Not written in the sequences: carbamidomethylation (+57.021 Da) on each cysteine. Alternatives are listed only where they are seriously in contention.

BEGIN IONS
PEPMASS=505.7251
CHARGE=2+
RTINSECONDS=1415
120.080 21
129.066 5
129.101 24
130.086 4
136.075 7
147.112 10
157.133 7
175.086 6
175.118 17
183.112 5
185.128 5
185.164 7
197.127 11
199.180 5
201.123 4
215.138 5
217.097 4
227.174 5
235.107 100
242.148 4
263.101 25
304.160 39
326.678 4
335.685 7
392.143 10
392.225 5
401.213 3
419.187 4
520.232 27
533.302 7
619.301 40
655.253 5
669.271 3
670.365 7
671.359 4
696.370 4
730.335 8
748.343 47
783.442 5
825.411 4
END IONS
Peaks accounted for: 175.118 = y1; 304.160 = y2; 419.187 = y3; 520.232 = y4; 619.301 = y5; 748.343 = y6; 263.101 = b2; 392.143 = b3; 730.335 = y6-18; 235.107 = a2; 183.112 = int(VT-18); 201.123 = int(VT); 120.080 = imm. F
Match: DFEVTDER 99%
Modified residues: none; Chemical formula: C42H63N11O18; Mass error: +0.4 ppm; Intensity explained: 68%; Protein: SUI1 domain-containing protein (eif-2d, Q18186); Species: Caenorhabditis elegans; Measured neutral mass: 1009.436 Da; Stretches of unproven order: D1-F2

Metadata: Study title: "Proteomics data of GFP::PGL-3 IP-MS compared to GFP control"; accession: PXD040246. The sample originates from Caenorhabditis elegans. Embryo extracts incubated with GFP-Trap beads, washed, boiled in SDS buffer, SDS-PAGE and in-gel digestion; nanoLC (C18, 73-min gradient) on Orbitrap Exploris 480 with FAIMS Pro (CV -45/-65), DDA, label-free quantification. Sample conditions: material: embryos; treatment: heat stress (26 °C); extract: GFP-Trap immunoprecipitation. Protease used: trypsin. The spectra come from Orbitrap Exploris 480, and fragmentation was by HCD.